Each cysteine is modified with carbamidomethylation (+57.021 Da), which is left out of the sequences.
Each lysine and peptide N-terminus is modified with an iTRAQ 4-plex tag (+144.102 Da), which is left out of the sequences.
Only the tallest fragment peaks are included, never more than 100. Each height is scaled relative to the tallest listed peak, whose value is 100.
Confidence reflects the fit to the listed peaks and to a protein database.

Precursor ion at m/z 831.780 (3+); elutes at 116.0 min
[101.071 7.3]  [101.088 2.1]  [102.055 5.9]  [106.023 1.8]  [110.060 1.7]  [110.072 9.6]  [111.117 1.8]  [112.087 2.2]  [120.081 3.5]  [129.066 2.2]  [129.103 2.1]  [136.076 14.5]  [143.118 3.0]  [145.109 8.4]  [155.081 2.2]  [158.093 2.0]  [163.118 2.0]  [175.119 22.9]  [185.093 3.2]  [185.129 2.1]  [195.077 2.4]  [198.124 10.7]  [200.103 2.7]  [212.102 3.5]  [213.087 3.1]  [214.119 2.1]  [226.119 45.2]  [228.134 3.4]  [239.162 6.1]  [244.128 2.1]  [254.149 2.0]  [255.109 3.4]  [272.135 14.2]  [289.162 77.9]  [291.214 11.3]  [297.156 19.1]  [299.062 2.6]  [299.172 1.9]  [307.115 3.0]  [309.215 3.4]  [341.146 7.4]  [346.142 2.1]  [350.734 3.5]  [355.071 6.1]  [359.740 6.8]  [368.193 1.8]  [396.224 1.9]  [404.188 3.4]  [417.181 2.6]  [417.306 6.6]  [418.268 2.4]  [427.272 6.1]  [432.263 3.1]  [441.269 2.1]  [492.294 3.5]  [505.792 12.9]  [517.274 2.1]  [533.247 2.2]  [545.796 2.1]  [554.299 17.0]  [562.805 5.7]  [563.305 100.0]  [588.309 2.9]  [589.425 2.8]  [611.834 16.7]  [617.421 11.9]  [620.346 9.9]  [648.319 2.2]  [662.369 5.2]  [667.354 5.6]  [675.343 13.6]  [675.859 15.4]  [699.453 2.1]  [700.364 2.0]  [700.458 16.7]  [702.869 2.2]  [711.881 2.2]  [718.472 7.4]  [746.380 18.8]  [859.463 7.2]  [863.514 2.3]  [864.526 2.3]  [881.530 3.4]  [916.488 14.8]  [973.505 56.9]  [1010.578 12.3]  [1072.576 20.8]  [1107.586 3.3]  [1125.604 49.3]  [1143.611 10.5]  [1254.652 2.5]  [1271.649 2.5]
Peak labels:
m/z 175.119: y1 +R
m/z 289.162: y2 +N
m/z 404.188: y3 +D
m/z 517.274: y4 +L
m/z 588.309: y5 +A
m/z 675.343: y6 +S
m/z 746.380: y7 +A
m/z 859.463: y8 +L
m/z 916.488: y9 +G
m/z 973.505: y10 +G
m/z 1072.576: y11 +V
m/z 1143.611: y12 +A
m/z 417.306: b1 +K
m/z 617.421: b3 +TV
m/z 309.215: b3²⁺
m/z 718.472: b4 +T
m/z 359.740: b4²⁺
m/z 881.530: b5 +Y
m/z 441.269: b5²⁺
m/z 1010.578: b6 +E
m/z 505.792: b6²⁺
m/z 1125.604: b7 +D
m/z 563.305: b7²⁺
m/z 611.834: b8²⁺ +P
m/z 675.859: b9²⁺ +Q
m/z 158.093: y1-NH3
m/z 272.135: y2-NH3
m/z 1254.652: y13-NH3
m/z 700.458: b4-H2O
m/z 350.734: b4-H2O²⁺
m/z 863.514: b5-H2O
m/z 432.263: b5-H2O²⁺
m/z 1107.586: b7-H2O
m/z 554.299: b7-H2O²⁺
m/z 667.354: b9-NH3²⁺
m/z 702.869: b10-NH3²⁺
m/z 589.425: a3
m/z 185.093: int. DP-CO
m/z 185.129: int. LA
m/z 198.124: int. PQ-CO
m/z 200.103: int. QA
m/z 213.087: int. DP
m/z 214.119: int. VGG
m/z 226.119: int. PQ
m/z 228.134: int. AVG
m/z 297.156: int. PQA
m/z 299.172: int. QAV
m/z 341.146: int. DPQ
m/z 396.224: int. PQAV
m/z 101.071: imm. Q
m/z 102.055: imm. E
m/z 112.087: imm. R-NH3
m/z 136.076: imm. Y
m/z 145.109: cleaved tag
Likeliest peptide: KTVTYEDPQAVGGLASALDNR [0.99]
Modified residues: only the fixed ones
Molecular formula: C102[13C]6H177N29[15N]2O36
Bond coverage: 19 of 20
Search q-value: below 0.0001
Source protein: TOM1-like protein 2 (Tom1l2, Q5SRX1)
Position in protein: 400-420
Measured neutral mass: 2492.318 Da
Order not shown by the fragments: T2-V3

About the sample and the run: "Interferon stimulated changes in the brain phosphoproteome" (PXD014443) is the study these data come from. This one is from Mus musculus. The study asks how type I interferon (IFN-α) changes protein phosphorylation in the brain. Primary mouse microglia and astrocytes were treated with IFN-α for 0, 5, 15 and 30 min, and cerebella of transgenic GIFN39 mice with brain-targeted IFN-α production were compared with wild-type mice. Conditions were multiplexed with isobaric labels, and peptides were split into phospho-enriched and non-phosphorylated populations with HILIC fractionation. Proteolysis was carried out with trypsin. Instrument of acquisition: Q Exactive.